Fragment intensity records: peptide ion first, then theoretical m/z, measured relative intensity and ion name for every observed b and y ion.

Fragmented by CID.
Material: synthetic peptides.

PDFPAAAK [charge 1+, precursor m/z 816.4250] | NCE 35
289.187 | 3 "y3" / 360.224 | 5 "y4" / 457.277 | 29 "y5" / 528.245 | 6 "b5" / 599.282 | 17 "b6"
604.345 | 100 "y6" / 670.320 | 20 "b7" / 719.372 | 2 "y7"

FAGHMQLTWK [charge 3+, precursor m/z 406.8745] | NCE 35
147.113 | 2 "y1" / 219.113 | 8 "b2" / 333.192 | 1 "y2" / 336.650 | 2 "b6 2+" / 393.192 | 2 "b7 2+"
413.193 | 2 "b4" / 434.240 | 4 "y3" / 472.245 | 3 "y7 2+" / 500.755 | 100 "y8 2+" / 536.755 | 44 "b9 2+"
544.234 | 1 "b5" / 547.324 | 6 "y4" / 675.382 | 2 "y5" / 806.423 | 3 "y6"

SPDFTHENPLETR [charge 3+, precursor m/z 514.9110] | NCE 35
175.119 | 1 "y1" / 185.092 | 8 "b2" / 276.167 | 20 "y2" / 300.119 | 5 "b3" / 308.177 | 21 "y5 2+"
343.151 | 2 "b6 2+" / 365.198 | 2 "y6 2+" / 405.209 | 23 "y3" / 407.672 | 4 "b7 2+" / 429.719 | 2 "y7 2+"
447.187 | 6 "b4" / 464.693 | 24 "b8 2+" / 498.249 | 11 "y8 2+" / 518.293 | 2 "y4" / 548.773 | 18 "y9 2+"
569.762 | 4 "b10 2+" / 615.346 | 28 "y5" / 622.307 | 25 "y10 2+" / 634.283 | 14 "b11 2+" / 679.820 | 100 "y11 2+"
685.294 | 5 "b6" / 728.347 | 11 "y12 2+" / 729.389 | 9 "y6" / 814.337 | 2 "b7" / 858.432 | 3 "y7"
928.380 | 7 "b8"

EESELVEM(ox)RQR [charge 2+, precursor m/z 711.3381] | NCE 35
259.092 | 3 "b2" / 303.178 | 14 "y2" / 459.279 | 6 "y3" / 474.258 | 37 "y7 2+" / 560.253 | 6 "b9 2+"
582.296 | 100 "y9 2+" / 588.251 | 9 "b5" / 606.314 | 49 "y4" / 646.817 | 60 "y10 2+" / 687.320 | 11 "b6"
735.357 | 3 "y5" / 816.362 | 11 "b7" / 1119.499 | 6 "b9" / 1247.557 | 11 "b10"

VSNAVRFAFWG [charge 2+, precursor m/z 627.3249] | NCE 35
262.119 | 19 "y2" / 301.151 | 1 "b3" / 372.188 | 7 "b4" / 409.187 | 22 "y3" / 471.256 | 5 "b5"
480.224 | 6 "y4" / 496.769 | 6 "b9 2+" / 534.275 | 5 "y9 2+" / 577.791 | 5 "y10 2+" / 589.809 | 100 "b10 2+"
774.426 | 6 "b7" / 783.394 | 17 "y6" / 845.463 | 56 "b8" / 882.462 | 15 "y7" / 953.499 | 5 "y8"
992.531 | 74 "b9" / 1067.542 | 5 "y9"

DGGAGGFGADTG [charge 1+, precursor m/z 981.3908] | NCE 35
415.157 | 2 "b6" / 420.173 | 1 "y5" / 562.226 | 26 "b7" / 567.241 | 14 "y6" / 619.247 | 9 "b8"
624.262 | 16 "y7" / 681.284 | 32 "y8" / 690.284 | 41 "b9" / 752.321 | 10 "y9" / 805.311 | 74 "b10"
809.342 | 20 "y10" / 866.364 | 6 "y11" / 906.359 | 100 "b11"

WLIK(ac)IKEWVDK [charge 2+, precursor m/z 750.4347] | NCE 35
262.140 | 16 "y2" / 300.171 | 31 "b2" / 361.208 | 10 "y3" / 413.255 | 16 "b3" / 459.258 | 5 "y7 2+"
477.295 | 1 "b7 2+" / 544.311 | 46 "y8 2+" / 547.287 | 39 "y4" / 570.334 | 3 "b8 2+" / 583.360 | 36 "b4"
600.853 | 100 "y9 2+" / 619.868 | 4 "b9 2+" / 657.395 | 23 "y10 2+" / 676.330 | 38 "y5" / 677.382 | 22 "b10 2+"
696.444 | 33 "b5" / 804.425 | 60 "y6" / 824.539 | 7 "b6" / 917.509 | 61 "y7" / 953.582 | 34 "b7"
1087.615 | 69 "y8" / 1139.661 | 19 "b8" / 1200.699 | 61 "y9" / 1238.730 | 44 "b9" / 1313.783 | 4 "y10"
1353.757 | 42 "b10"

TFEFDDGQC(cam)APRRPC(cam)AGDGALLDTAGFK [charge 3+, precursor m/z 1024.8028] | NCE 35
294.181 | 1 "y2" / 351.203 | 6 "y3" / 378.166 | 3 "b3" / 422.240 | 3 "y4" / 523.287 | 24 "y5"
525.234 | 2 "b4" / 618.317 | 4 "y13 2+" / 638.314 | 5 "y6" / 640.261 | 5 "b5" / 698.332 | 2 "y14 2+"
712.799 | 4 "b12 2+" / 746.859 | 2 "y15 2+" / 751.398 | 3 "y7" / 755.288 | 5 "b6" / 790.849 | 6 "b13 2+"
812.310 | 68 "b7" / 824.909 | 5 "y16 2+" / 839.376 | 3 "b14 2+" / 864.483 | 8 "y8" / 902.960 | 3 "y17 2+"
919.391 | 3 "b15 2+" / 935.520 | 7 "y9" / 940.368 | 6 "b8" / 951.486 | 7 "y18 2+" / 954.909 | 6 "b16 2+"
983.420 | 7 "b17 2+" / 987.005 | 10 "y19 2+" / 992.541 | 96 "y10" / 1040.934 | 100 "b18 2+" / 1067.020 | 8 "y20 2+"
1069.444 | 2 "b19 2+" / 1100.399 | 5 "b9" / 1104.963 | 8 "b20 2+" / 1107.568 | 3 "y11" / 1131.049 | 2 "y21 2+"
1159.560 | 63 "y22 2+" / 1161.505 | 14 "b21 2+" / 1164.589 | 2 "y12" / 1171.436 | 4 "b10" / 1217.073 | 16 "y23 2+"
1218.047 | 21 "b22 2+" / 1235.627 | 3 "y13" / 1268.489 | 3 "b11" / 1274.587 | 5 "y24 2+" / 1275.560 | 92 "b23 2+"
1326.084 | 9 "b24 2+" / 1348.121 | 9 "y25 2+" / 1361.603 | 7 "b25 2+" / 1390.114 | 35 "b26 2+" / 1395.657 | 3 "y14"
1412.642 | 6 "y26 2+" / 1424.590 | 4 "b12" / 1463.648 | 21 "b27 2+" / 1492.710 | 4 "y15" / 1580.691 | 2 "b13"

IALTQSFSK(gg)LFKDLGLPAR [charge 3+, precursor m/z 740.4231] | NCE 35
228.650 | 1 "y4 2+" / 298.213 | 7 "b3" / 313.703 | 2 "y6 2+" / 343.209 | 17 "y3" / 371.216 | 2 "y7 2+"
399.260 | 8 "b4" / 435.264 | 12 "y8 2+" / 456.293 | 11 "y4" / 508.798 | 15 "y9 2+" / 513.314 | 55 "y5"
527.319 | 7 "b5" / 565.340 | 14 "y10 2+" / 602.340 | 17 "b10 2+" / 614.351 | 6 "b6" / 626.398 | 38 "y6"
675.874 | 6 "b11 2+" / 686.409 | 12 "y11 2+" / 729.925 | 18 "y12 2+" / 741.425 | 2 "y7" / 761.419 | 10 "b7"
797.435 | 17 "b13 2+" / 803.459 | 38 "y13 2+" / 846.975 | 100 "y14 2+" / 848.451 | 21 "b8" / 853.977 | 15 "b14 2+"
869.520 | 8 "y8" / 882.488 | 13 "b15 2+" / 911.005 | 81 "y15 2+" / 939.030 | 9 "b16 2+" / 961.528 | 94 "y16 2+"
987.557 | 2 "b17 2+" / 1016.589 | 5 "y9" / 1018.070 | 71 "y17 2+" / 1023.075 | 5 "b18 2+" / 1053.589 | 19 "y18 2+"
1090.589 | 4 "b9" / 1203.673 | 5 "b10" / 1350.742 | 6 "b11"

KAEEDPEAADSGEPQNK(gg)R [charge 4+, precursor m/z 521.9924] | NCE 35
200.139 | 1 "b2" / 287.129 | 2 "b5 2+" / 329.182 | 2 "b3" / 335.656 | 10 "b6 2+" / 378.709 | 24 "y5 2+"
382.183 | 4 "y9 3+" / 400.177 | 37 "b7 2+" / 405.862 | 8 "y10 3+" / 417.257 | 3 "y2" / 429.541 | 49 "y11 3+"
435.696 | 44 "b8 2+" / 443.230 | 5 "y6 2+" / 458.225 | 10 "b4" / 471.214 | 31 "b9 2+" / 471.741 | 52 "y7 2+"
472.555 | 8 "y12 3+" / 504.906 | 35 "y13 3+" / 515.257 | 28 "y8 2+" / 528.728 | 1 "b10 2+" / 531.300 | 4 "y3"
543.248 | 1 "y14 3+" / 572.244 | 100 "b11 2+" / 573.251 | 83 "b5" / 586.263 | 5 "y15 3+" / 608.289 | 65 "y10 2+"
629.277 | 1 "y16 3+" / 637.617 | 2 "b17 3+" / 643.808 | 72 "y11 2+" / 652.956 | 4 "y17 3+" / 659.358 | 8 "y4"
665.276 | 6 "b13 2+" / 670.304 | 9 "b6" / 708.329 | 10 "y12 2+" / 756.411 | 7 "y5" / 777.831 | 1 "b15 2+"
799.347 | 35 "b7" / 814.369 | 1 "y14 2+" / 870.384 | 14 "b8" / 941.421 | 2 "b9" / 942.475 | 1 "y7"
1200.501 | 1 "b12"

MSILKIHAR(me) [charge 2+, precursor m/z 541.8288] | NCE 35
189.135 | 13 "y1" / 219.080 | 5 "b2" / 255.661 | 2 "y4 2+" / 260.172 | 8 "y2" / 287.175 | 1 "b5 2+"
319.708 | 4 "y5 2+" / 332.164 | 19 "b3" / 376.250 | 17 "y6 2+" / 397.231 | 36 "y3" / 412.247 | 9 "b7 2+"
432.793 | 23 "y7 2+" / 445.248 | 28 "b4" / 447.765 | 3 "b8 2+" / 476.309 | 22 "y8 2+" / 510.315 | 100 "y4"
573.343 | 4 "b5" / 638.410 | 60 "y5" / 686.427 | 18 "b6" / 751.494 | 29 "y6" / 823.486 | 10 "b7"
864.578 | 4 "y7" / 894.523 | 9 "b8" / 951.610 | 4 "y8"

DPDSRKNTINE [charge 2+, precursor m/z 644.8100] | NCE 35
262.103 | 2 "y2" / 481.257 | 16 "y8 2+" / 514.262 | 4 "b9 2+" / 538.770 | 5 "y9 2+" / 571.247 | 11 "b5"
587.297 | 100 "y10 2+" / 1027.517 | 2 "b9"

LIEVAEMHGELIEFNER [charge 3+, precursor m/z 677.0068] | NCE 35
227.175 | 5 "b2" / 356.218 | 3 "b3" / 404.203 | 3 "y6 2+" / 418.204 | 2 "y3" / 455.286 | 2 "b4"
460.745 | 2 "y7 2+" / 526.324 | 2 "b5" / 555.268 | 5 "b10 2+" / 565.273 | 11 "y4" / 611.810 | 14 "b11 2+"
622.307 | 1 "y10 2+" / 655.366 | 2 "b6" / 668.352 | 10 "b12 2+" / 687.827 | 2 "y11 2+" / 694.315 | 15 "y5"
732.874 | 9 "b13 2+" / 752.348 | 6 "y12 2+" / 787.867 | 16 "y13 2+" / 807.400 | 7 "y6" / 837.401 | 17 "y14 2+"
901.923 | 100 "y15 2+" / 920.484 | 2 "y7" / 958.465 | 2 "y16 2+" / 1109.530 | 4 "b10" / 1222.614 | 5 "b11"

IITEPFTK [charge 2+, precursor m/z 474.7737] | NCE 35
227.175 | 22 "b2" / 328.223 | 2 "b3" / 361.690 | 1 "y6 2+" / 418.232 | 2 "y7 2+" / 457.266 | 10 "b4"
492.282 | 7 "y4" / 621.324 | 3 "y5" / 722.372 | 100 "y6" / 802.435 | 2 "b7" / 835.456 | 3 "y7"